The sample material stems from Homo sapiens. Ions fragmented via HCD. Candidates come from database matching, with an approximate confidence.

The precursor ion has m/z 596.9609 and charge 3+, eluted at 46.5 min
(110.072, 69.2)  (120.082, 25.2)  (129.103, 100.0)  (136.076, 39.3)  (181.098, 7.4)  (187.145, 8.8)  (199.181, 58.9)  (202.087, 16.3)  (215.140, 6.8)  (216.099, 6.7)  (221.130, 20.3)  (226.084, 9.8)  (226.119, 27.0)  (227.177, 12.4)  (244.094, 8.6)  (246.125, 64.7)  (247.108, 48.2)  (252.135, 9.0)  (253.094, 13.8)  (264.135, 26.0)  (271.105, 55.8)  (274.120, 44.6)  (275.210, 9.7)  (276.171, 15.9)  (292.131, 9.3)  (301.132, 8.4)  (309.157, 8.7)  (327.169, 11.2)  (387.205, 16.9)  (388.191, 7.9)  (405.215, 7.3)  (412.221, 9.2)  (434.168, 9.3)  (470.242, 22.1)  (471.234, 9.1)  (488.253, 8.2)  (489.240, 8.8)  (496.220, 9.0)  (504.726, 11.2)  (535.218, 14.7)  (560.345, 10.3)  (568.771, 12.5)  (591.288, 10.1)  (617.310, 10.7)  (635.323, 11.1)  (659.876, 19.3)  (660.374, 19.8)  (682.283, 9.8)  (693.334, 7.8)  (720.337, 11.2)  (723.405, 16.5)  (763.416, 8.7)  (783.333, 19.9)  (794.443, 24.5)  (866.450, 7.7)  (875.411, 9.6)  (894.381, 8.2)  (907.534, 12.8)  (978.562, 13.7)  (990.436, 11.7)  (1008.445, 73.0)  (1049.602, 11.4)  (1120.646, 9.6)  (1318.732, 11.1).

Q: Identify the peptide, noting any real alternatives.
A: QYLTFKPQTFTYHD
Match probability: 99%

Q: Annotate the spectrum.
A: 271.105: y2 | 434.168: y3 | 535.218: y4 | 682.283: y5 | 783.333: y6 | 1008.445: y8 | 504.726: y8(2+) | 568.771: y9(2+) | 292.131: b2 | 405.215: b3 | 253.094: y2-H2O | 990.436: y8-H2O | 274.120: b2-H2O | 387.205: b3-H2O | 388.191: b3-NH3 | 488.253: b4-H2O | 489.240: b4-NH3 | 635.323: b5-H2O | 763.416: b6-H2O | 264.135: a2 | 591.288: p-NH3(3+) | 187.145: internal-LT-CO | 215.140: internal-LT | 226.119: internal-PQ | 276.171: internal-FK | 301.132: internal-YH | 309.157: internal-PQT-H2O | 327.169: internal-PQT | 110.072: immonium H | 120.082: immonium F | 136.076: immonium Y

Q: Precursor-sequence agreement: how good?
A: m/z calculated: 596.9579. Resulting error: +5.0 ppm.

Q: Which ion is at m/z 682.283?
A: Peak at m/z 682.283, assigned y5: the last 5 residues (FTYHD), charge 1+.